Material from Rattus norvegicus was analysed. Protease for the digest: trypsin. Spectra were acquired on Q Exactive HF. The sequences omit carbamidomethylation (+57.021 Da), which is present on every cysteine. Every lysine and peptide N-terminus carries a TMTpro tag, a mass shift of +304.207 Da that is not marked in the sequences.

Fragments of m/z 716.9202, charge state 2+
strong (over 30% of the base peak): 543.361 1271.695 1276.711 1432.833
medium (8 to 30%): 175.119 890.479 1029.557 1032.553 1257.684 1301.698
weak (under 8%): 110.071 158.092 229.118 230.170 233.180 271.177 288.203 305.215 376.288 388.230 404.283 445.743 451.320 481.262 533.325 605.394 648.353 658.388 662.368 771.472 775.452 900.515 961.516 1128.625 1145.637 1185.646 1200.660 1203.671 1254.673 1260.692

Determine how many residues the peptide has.
10 residues.

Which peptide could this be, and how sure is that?
VEEIDAAILR (confidence 0.99)

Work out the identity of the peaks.
m/z 158.09: y1-NH3
m/z 175.12: y1
m/z 271.18: y2-NH3
m/z 288.20: y2
m/z 305.22: whole tag
m/z 376.29: a1
m/z 404.28: b1
m/z 533.33: b2
m/z 543.36: y5
m/z 658.39: y6
m/z 662.37: b3
m/z 771.47: y7
m/z 775.45: b4
m/z 890.48: b5
m/z 900.52: y8
m/z 961.52: b6
m/z 1029.56: y9
m/z 1032.55: b7
m/z 1145.64: b8
m/z 1432.83: parent